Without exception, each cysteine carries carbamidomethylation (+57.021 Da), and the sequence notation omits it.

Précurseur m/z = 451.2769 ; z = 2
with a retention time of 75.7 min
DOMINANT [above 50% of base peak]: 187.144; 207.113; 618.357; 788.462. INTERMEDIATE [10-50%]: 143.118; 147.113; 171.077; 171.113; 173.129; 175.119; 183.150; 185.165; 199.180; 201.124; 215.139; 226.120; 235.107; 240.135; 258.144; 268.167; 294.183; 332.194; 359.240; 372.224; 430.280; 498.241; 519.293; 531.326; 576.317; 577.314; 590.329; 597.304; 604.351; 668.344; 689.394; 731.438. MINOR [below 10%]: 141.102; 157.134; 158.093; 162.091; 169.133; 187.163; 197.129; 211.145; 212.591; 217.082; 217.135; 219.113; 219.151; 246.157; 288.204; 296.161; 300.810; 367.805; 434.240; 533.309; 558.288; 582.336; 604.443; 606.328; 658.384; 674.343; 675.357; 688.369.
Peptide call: LGLSTAIAR (near certain, 99%)
Mods: none; Theoretical neutral mass: 900.5393 Da; Cleavages seen: 8 of 8; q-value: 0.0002; Protein's organism: Rattus norvegicus; Measured neutral mass: 900.539 Da; Order taken from the database: none
Ion assignments: 143.12 -> a2, 158.09 -> y1-NH3, 171.11 -> b2, 175.12 -> y1, 240.14 -> int. GLS-H2O, 246.16 -> y2, 258.14 -> int. GLS, 359.24 -> y3, 430.28 -> y4, 531.33 -> y5, 618.36 -> y6, 731.44 -> y7, 788.46 -> y8
Probable co-eluting peptide: TLVAFPQK/2 at m/z 452.27, with 147.11 -> y1, 215.14 -> b2, 372.22 -> y3, 519.29 -> y4, 590.33 -> y5, 689.39 -> y6

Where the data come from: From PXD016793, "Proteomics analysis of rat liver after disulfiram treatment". The sample under study is from Rattus norvegicus. Recorded for this sample: strain: Sprague-Dawley; material: liver; treatment: none (standard diet alone); dose: 0 mg/kg body weight; medium: standard diet; time: 12 weeks. The protein sample was treated with trypsin for digestion. Fragmentation was carried out by HCD, with Q Exactive as the instrument.